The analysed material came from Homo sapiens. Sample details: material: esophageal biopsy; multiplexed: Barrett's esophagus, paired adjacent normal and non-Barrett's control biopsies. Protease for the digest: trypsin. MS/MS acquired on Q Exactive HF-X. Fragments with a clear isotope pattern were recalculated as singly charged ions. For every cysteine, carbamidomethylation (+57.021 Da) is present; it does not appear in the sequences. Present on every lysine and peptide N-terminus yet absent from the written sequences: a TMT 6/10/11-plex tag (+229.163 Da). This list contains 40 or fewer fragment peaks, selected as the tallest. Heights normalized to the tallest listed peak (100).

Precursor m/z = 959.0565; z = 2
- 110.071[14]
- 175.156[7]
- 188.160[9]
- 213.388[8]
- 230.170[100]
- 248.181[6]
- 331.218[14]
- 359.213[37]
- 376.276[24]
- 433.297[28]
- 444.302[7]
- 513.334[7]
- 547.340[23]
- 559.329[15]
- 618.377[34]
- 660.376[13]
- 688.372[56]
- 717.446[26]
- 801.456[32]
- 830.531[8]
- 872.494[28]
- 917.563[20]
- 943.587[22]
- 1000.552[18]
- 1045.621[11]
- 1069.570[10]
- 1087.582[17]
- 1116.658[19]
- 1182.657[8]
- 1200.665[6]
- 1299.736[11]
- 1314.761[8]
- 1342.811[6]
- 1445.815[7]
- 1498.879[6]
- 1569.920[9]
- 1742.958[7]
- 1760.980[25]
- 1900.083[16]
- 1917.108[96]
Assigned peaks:
y1 +K 376.276
y2 +G 433.297
y3 +N 547.340
y4 +A 618.377
y5 +V 717.446
y6 +I 830.531
y7 +S 917.563
y8 +Q 1045.621
y9 +A 1116.658
y12 +SEI 1445.815
b1 +E 359.213
b3 +LS 559.329
b4 +E 688.372
b5 +I 801.456
b6 +A 872.494
b7 +Q 1000.552
b8 +S 1087.582
b9 +I 1200.665
b10 +V 1299.736
b8-H2O 1069.570
b9-H2O 1182.657
a1 331.218
a2 444.302
a4 660.376
p 1917.108
cleaved tag 230.170
Peptide call: ELSEIAQSIVANGK
Confidence: 0.99
PTMs: only the fixed ones | Formula: C78[13C]8H147N19[15N]2O27 | Theoretical neutral mass: 1916.0984 Da | Mass error: +0.0 ppm | Bond coverage: 13 of 13 | Protein: Fructose-bisphosphate aldolase B (ALDOB, P05062) | Protein positions: 15-28 | Species: Homo sapiens | Order taken from the database: none